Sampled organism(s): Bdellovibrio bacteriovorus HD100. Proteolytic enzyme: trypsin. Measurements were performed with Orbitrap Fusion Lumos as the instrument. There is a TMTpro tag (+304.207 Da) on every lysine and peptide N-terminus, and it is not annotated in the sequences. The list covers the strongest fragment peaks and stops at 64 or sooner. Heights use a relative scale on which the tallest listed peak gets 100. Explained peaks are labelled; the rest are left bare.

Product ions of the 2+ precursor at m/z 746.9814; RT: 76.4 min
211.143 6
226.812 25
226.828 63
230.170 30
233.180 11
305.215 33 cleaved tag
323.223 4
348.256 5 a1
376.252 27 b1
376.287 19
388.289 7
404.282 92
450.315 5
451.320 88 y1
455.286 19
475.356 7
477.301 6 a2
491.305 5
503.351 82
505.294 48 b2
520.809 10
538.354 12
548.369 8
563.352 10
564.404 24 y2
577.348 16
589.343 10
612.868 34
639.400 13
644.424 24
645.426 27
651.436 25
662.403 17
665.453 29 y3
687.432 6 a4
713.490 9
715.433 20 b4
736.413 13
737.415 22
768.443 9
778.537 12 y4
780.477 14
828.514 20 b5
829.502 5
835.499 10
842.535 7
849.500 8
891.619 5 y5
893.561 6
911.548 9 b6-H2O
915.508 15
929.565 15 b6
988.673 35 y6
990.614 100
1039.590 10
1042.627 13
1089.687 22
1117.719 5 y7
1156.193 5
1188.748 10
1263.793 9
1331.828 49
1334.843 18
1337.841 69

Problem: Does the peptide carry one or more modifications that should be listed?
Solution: None to report.

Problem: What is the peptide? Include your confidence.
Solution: {"AEPLLTLK": "secure, 99%"}